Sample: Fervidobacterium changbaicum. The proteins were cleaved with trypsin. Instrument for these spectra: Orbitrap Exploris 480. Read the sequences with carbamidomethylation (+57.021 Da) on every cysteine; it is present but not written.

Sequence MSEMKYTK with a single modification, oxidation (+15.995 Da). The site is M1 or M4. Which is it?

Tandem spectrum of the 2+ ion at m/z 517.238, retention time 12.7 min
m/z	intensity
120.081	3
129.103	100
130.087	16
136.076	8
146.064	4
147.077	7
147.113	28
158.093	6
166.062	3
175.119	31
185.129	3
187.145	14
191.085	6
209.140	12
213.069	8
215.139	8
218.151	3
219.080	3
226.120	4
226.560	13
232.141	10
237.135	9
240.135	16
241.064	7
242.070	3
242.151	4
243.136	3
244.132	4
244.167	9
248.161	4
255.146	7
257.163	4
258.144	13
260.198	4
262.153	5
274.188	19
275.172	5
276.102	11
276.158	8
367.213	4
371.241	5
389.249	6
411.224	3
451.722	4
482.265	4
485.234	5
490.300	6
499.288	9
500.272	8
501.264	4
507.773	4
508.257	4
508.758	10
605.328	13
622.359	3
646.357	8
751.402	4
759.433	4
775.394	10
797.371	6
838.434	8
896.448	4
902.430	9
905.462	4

The site that agrees with b2 at 219.080, y7²⁺ at 451.722 and y7 at 902.430 is M4 and not M1. MSEM(ox)KYTK, with M4 as the site.

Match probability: 99%
Fragment ions:
- 147.113: y1
- 248.161: y2
- 411.224: y3
- 902.430: y7
- 451.722: y7²⁺
- 219.080: b2
- 129.103: y1-H2O
- 130.087: y1-NH3
- 622.359: y5-CH4SO
- 751.402: y6-CH4SO
- 838.434: y7-CH4SO
- 191.085: a2
- 136.076: Imm-Y